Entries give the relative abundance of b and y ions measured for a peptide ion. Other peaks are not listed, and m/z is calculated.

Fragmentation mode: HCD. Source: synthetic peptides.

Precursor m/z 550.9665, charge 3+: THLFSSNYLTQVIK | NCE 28
147.113[12] <y1>
239.114[12] <b2>
260.197[9] <y2>
293.653[1] <b5++>
294.689[5] <y5++>
351.231[5] <y6++>
352.198[12] <b3>
359.265[5] <y3>
394.190[3] <b7++>
432.763[2] <y7++>
475.722[6] <b8++>
487.324[9] <y4>
499.266[12] <b4>
532.264[2] <b9++>
582.788[2] <b10++>
586.298[10] <b5>
588.372[100] <y5>
673.330[8] <b6>
696.351[1] <b12++>
701.456[57] <y6>
787.373[47] <b7>
864.519[16] <y7>
950.437[27] <b8>
978.562[2] <y8>
1063.521[2] <b9>

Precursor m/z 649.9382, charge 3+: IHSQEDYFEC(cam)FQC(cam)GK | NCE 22
147.113[3] <y1>
204.134[13] <y2>
251.150[8] <b2>
298.145[1] <b5++>
320.150[7] <y5++>
355.659[5] <b6++>
364.165[30] <y3>
400.165[26] <y6++>
437.190[20] <b7++>
464.686[15] <y7++>
466.241[1] <b4>
492.223[23] <y4>
510.725[17] <b8++>
538.220[28] <y8++>
575.246[20] <b9++>
595.283[6] <b5>
619.752[5] <y9++>
639.292[47] <y5>
655.261[8] <b10++>
710.310[32] <b6>
728.796[3] <b11++>
792.825[5] <b12++>
799.323[80] <y6>
872.840[4] <b13++>
873.374[100] <b7>
928.365[69] <y7>
1020.442[40] <b8>
1075.434[19] <y8>
1149.485[24] <b9>
1238.497[1] <y9>
1309.515[7] <b10>

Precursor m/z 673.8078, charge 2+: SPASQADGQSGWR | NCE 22
175.119[15] <y1>
185.092[28] <b2>
256.129[51] <b3>
343.161[39] <b4>
361.198[7] <y2>
418.220[18] <y3>
471.220[49] <b5>
502.731[5] <y9++>
505.252[33] <y4>
542.257[44] <b6>
546.247[9] <y10++>
581.765[25] <y11++>
630.292[55] <y12++>
633.310[8] <y5>
657.284[37] <b7>
690.332[55] <y6>
714.305[4] <b8>
805.359[76] <y7>
842.364[15] <b9>
876.396[100] <y8>
929.396[7] <b10>
986.417[5] <b11>
1004.454[50] <y9>
1091.486[63] <y10>
1162.524[26] <y11>
1172.497[8] <b12>

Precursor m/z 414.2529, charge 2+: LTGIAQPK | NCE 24
147.113[1] <y1>
215.139[32] <b2>
244.166[19] <y2>
272.160[4] <b3>
278.676[1] <y5++>
307.187[1] <y6++>
357.711[7] <y7++>
372.224[3] <y3>
385.245[1] <b4>
443.261[19] <y4>
456.282[1] <b5>
556.345[6] <y5>
584.340[1] <b6>
613.367[100] <y6>
681.393[1] <b7>
714.414[41] <y7>

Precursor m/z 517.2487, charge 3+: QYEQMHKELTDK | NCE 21
147.113[37] <y1>
292.129[9] <b2>
367.208[28] <y6++>
435.738[29] <y7++>
501.258[32] <y8++>
565.287[48] <y9++>
605.314[9] <y5>
629.808[100] <y10++>
702.317[60] <b11++>
711.340[47] <y11++>

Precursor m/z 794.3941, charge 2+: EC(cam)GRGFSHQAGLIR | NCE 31
175.119[53] <y1>
458.309[10] <y4>
503.203[19] <b4>
529.346[9] <y5>
530.225[7] <b9++>
565.743[4] <b10++>
594.254[31] <b11++>
649.857[14] <y12++>
650.796[31] <b12++>
657.404[11] <y6>
707.338[16] <b13++>
729.873[100] <y13++>
881.495[14] <y8>
931.384[10] <b8>
1028.564[5] <y9>
1085.585[27] <y10>
1300.585[6] <b12>
1413.669[20] <b13>

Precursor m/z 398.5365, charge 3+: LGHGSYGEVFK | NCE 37
147.113[75] <y1>
154.589[2] <b3++>
171.113[1] <b2>
197.128[1] <y3++>
226.616[1] <b5++>
290.160[7] <y5++>
294.181[100] <y2>
308.172[15] <b3>
336.659[1] <b7++>
365.193[9] <b4>
393.250[22] <y3>
452.225[10] <b5>
522.292[5] <y4>
579.314[15] <y5>
615.289[2] <b6>
672.310[4] <b7>
742.377[1] <y6>
801.353[2] <b8>
829.409[1] <y7>
886.430[3] <y8>

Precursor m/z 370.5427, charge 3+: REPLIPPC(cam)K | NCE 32
147.113[8] <y1>
202.602[1] <y3++>
251.128[18] <y4++>
286.151[21] <b2>
307.143[23] <y2>
383.204[19] <b3>
404.196[46] <y3>
496.288[100] <b4>
501.249[72] <y4>
609.372[8] <b5>
614.333[1] <y5>

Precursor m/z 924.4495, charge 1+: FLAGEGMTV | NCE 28
219.134[68] <y2>
261.160[100] <b2>
332.197[46] <b3>
350.174[17] <y3>
389.218[19] <b4>
407.196[11] <y4>
518.261[69] <b5>
536.238[21] <y5>
593.260[83] <y6>
664.297[88] <y7>
706.323[71] <b7>
777.381[10] <y8>
807.371[49] <b8>

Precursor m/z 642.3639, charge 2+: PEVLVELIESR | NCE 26
175.119[4] <y1>
227.103[100] <b2>
262.151[21] <y2>
326.171[95] <b3>
391.194[21] <y3>
423.240[1] <y7++>
439.255[60] <b4>
479.782[1] <y8++>
504.278[29] <y4>
529.316[2] <y9++>
538.324[37] <b5>
593.838[1] <y10++>
617.362[33] <y5>
667.366[17] <b6>
746.404[90] <y6>
780.450[14] <b7>
845.473[89] <y7>
893.534[6] <b8>
958.557[70] <y8>
1022.577[5] <b9>
1057.625[66] <y9>
1109.609[1] <b10>
1186.668[13] <y10>

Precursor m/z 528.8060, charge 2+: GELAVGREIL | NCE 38
132.102[13] <y1>
187.071[74] <b2>
245.186[3] <y2>
294.179[1] <y5++>
300.155[50] <b3>
343.713[1] <y6++>
371.193[11] <b4>
374.229[1] <y3>
379.232[1] <y7++>
463.259[1] <b9++>
470.261[1] <b5>
530.330[6] <y4>
587.351[86] <y5>
683.383[5] <b7>
686.420[98] <y6>
757.457[100] <y7>
812.426[16] <b8>
870.541[25] <y8>
925.510[2] <b9>

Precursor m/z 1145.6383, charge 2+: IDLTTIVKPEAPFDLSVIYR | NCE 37
175.119[8] <y1>
229.118[15] <b2>
342.202[16] <b3>
443.250[8] <b4>
544.298[10] <b5>
637.367[4] <y5>
750.451[43] <y6>
865.478[3] <y7>
1109.599[20] <y9>
1180.636[19] <y10>
1309.679[7] <y11>
1406.731[100] <y12>
1534.826[24] <y13>
1633.895[17] <y14>